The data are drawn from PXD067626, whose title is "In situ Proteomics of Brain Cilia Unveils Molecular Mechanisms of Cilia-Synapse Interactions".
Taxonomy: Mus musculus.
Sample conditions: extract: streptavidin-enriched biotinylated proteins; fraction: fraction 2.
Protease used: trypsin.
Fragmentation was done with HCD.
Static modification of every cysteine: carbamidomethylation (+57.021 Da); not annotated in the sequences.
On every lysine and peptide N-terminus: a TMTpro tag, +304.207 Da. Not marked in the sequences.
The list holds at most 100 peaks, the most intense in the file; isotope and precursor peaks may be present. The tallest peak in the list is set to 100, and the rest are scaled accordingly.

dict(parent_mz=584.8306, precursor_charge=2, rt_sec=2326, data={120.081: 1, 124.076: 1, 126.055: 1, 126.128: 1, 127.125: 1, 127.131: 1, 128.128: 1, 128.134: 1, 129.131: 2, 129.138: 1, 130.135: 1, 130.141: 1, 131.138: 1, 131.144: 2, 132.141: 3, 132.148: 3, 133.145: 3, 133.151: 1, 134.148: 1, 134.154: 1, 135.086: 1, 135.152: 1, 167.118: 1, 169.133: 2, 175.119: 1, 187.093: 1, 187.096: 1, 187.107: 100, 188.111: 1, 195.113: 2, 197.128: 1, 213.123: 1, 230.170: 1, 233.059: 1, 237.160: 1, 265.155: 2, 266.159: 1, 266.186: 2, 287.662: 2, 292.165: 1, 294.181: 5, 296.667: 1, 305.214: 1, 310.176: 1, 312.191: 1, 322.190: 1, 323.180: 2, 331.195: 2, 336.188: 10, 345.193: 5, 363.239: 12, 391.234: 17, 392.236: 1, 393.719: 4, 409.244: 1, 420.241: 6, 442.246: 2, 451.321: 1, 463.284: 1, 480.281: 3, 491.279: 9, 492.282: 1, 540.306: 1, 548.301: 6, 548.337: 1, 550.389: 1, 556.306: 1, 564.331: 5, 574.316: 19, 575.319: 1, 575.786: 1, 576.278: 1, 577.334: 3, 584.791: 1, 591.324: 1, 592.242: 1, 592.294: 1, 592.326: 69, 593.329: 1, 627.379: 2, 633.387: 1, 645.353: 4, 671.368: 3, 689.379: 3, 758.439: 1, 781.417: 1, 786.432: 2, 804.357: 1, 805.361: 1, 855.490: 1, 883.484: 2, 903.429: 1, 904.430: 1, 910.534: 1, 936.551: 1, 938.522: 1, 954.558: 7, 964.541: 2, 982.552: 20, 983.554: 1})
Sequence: DATPPPVPA
P(correct): 99%
PTMs: only the fixed ones | Precursor error: +0.5 ppm | Protein's organism: Mus musculus | Peptide ends: one end was not made by the enzyme | Order taken from the database: P8-A9
What each peak is: 126.128 is tag reporter | 127.125 is tag reporter | 127.131 is tag reporter | 128.128 is tag reporter | 128.134 is tag reporter | 129.131 is tag reporter | 129.138 is tag reporter | 130.135 is tag reporter | 130.141 is tag reporter | 131.138 is tag reporter | 131.144 is tag reporter | 132.141 is tag reporter | 132.148 is tag reporter | 133.145 is tag reporter | 133.151 is tag reporter | 134.148 is tag reporter | 134.154 is tag reporter | 135.152 is tag reporter | 167.118 is int(PP-CO) | 169.133 is int(PV-CO) | 187.107 is y2 | 188.111 is y2 isotope | 195.113 is int(PP) | 197.128 is int(PV) | 292.165 is int(PPP) | 294.181 is int(PPV) | 305.214 is cleaved tag | 391.234 is int(PPPV) | 392.236 is int(PPPV) isotope | 420.241 is b1 | 463.284 is a2 | 480.281 is y5 | 491.279 is b2 | 492.282 is b2 isotope | 564.331 is a3 | 574.316 is b3-H2O | 575.319 is b3-H2O isotope | 577.334 is y6 | 592.326 is b3 | 593.329 is b3 isotope | 671.368 is b4-H2O | 689.379 is b4 | 758.439 is a5 | 786.432 is b5 | 855.490 is a6 | 883.484 is b6 | 954.558 is a7 | 964.541 is b7-H2O | 982.552 is b7 | 983.554 is b7 isotope